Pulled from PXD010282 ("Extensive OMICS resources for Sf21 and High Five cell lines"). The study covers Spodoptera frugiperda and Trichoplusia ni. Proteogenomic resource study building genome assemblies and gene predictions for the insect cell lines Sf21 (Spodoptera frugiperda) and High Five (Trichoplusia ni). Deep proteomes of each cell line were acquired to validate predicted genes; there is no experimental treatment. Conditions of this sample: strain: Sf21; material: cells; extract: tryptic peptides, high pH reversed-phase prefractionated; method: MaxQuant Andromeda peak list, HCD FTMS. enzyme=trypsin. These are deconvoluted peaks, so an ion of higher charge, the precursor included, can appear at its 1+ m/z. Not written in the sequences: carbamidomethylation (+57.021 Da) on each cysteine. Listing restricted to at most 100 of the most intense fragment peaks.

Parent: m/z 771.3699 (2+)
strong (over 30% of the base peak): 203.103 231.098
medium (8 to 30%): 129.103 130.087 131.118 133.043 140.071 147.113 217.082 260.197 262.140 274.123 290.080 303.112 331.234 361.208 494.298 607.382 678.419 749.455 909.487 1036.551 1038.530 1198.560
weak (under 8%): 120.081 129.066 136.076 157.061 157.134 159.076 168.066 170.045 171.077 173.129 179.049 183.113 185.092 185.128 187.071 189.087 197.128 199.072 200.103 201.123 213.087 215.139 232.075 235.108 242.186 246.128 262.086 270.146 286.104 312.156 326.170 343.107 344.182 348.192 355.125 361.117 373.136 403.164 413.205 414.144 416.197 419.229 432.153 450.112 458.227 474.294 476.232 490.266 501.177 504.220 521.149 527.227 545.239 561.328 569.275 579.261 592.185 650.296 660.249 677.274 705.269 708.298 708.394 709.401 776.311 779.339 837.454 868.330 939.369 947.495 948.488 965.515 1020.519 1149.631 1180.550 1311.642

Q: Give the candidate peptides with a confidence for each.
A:
* TEICECAALYALK [0.99]

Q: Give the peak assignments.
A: b2 at 231.10; a2 at 203.10; y1 at 147.11; y10 at 1198.56; y4 at 494.30; y8 at 909.49; y9 at 1038.53; y3 at 331.23; C(cam) immonium at 133.04; int(CE) at 290.08; int(CAA) at 303.11; y2 at 260.20; int(IC) at 274.12; y5 at 607.38; y1-H2O at 129.10; y7 at 749.46; y6 at 678.42; y1-NH3 at 130.09; int(ALY) at 348.19; b3 at 344.18; int(CEC) at 450.11; Y immonium at 136.08; int(CE-CO) at 262.09; y11 at 1311.64; int(CAAL) at 416.20; int(AALY) at 419.23; int(EIC) at 403.16; int(YA) at 235.11; int(IC-CO) at 246.13; int(AL-CO) at 157.13; int(CECA) at 521.15; y9-H2O at 1020.52; int(ECAA) at 432.15; int(ECA-H2O) at 343.11; b2-H2O at 213.09; b3-H2O at 326.17; y10-H2O at 1180.55; int(AL) at 185.13; int(ECA) at 361.12; int(CA) at 232.08; y2-H2O at 242.19

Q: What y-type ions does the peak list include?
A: y1, y2, y3, y4, y5, y6, y7, y8, y9, y10 and y11.

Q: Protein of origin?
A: Exportin-2 (LOC118277549, A0A9R0EWW2, Spodoptera frugiperda), residues 271 to 283 (other genes whose proteins hold it: 1).

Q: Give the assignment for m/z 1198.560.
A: m/z 1198.560 is labelled y10, which refers to the last 10 residues (CECAALYALK), charge 1+.